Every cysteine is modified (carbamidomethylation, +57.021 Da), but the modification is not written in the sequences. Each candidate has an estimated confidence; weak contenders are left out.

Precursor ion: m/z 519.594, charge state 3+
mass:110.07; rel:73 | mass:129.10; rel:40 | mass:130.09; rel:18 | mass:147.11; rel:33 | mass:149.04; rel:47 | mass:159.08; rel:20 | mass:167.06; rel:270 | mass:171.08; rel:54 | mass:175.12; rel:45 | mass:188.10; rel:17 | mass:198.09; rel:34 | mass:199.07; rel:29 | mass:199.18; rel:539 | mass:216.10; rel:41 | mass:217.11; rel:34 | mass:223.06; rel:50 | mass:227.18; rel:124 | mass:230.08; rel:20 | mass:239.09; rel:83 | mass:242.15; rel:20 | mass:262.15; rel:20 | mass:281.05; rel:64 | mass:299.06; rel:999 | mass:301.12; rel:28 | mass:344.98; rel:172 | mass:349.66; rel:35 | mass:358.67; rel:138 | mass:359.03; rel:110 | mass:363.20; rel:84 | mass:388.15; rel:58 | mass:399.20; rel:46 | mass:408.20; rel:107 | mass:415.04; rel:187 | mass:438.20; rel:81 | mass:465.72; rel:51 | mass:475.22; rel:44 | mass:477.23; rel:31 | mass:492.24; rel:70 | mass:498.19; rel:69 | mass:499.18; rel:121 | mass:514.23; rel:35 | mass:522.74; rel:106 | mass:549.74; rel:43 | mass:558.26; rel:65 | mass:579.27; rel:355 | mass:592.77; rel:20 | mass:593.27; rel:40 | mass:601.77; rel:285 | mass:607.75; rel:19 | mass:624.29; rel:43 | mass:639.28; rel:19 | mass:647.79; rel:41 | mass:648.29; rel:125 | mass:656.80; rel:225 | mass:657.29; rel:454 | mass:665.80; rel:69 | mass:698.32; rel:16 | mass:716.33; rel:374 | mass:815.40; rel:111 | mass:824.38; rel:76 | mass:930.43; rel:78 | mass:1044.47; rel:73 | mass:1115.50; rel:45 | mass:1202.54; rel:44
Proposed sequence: LIQSANDVHSETSR
P(correct): 99%
Other contenders: nothing close
Modified residues: none; Calculated monoisotopic mass: 1555.7590 Da; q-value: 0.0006; Order taken from the database: none
Identified fragments: imm(H) 110.07, internal-SA 159.08, y(1) 175.12, internal-QS-CO 188.10, internal-QS-H2O 198.09, a(2) 199.18, internal-QS 216.10, b(2) 227.18, internal-ND 230.08, internal-IQ 242.15, y(2) 262.15, internal-AND 301.12, y(6)-H2O^2 349.66, y(6)^2 358.67, y(3) 363.20, internal-SAND 388.15, y(7)-H2O^2 399.20, y(7)^2 408.20, y(8)^2 465.72, y(4)-NH3 475.22, y(4) 492.24, y(9)-NH3^2 514.23, y(9)^2 522.74, y(10)-NH3^2 549.74, y(10)^2 558.26, y(5) 579.27, y(11)-H2O^2 592.77, y(11)-NH3^2 593.27, y(11)^2 601.77, y(12)-H2O^2 656.80, y(12)-NH3^2 657.29, y(12)^2 665.80, y(6)-H2O 698.32, y(6) 716.33, y(7) 815.40, y(8) 930.43, y(9) 1044.47, y(10) 1115.50, y(11) 1202.54

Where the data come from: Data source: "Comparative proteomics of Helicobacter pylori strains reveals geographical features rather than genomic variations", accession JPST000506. Sample details: organism: Helicobacter pylori. Protease for the digest: trypsin.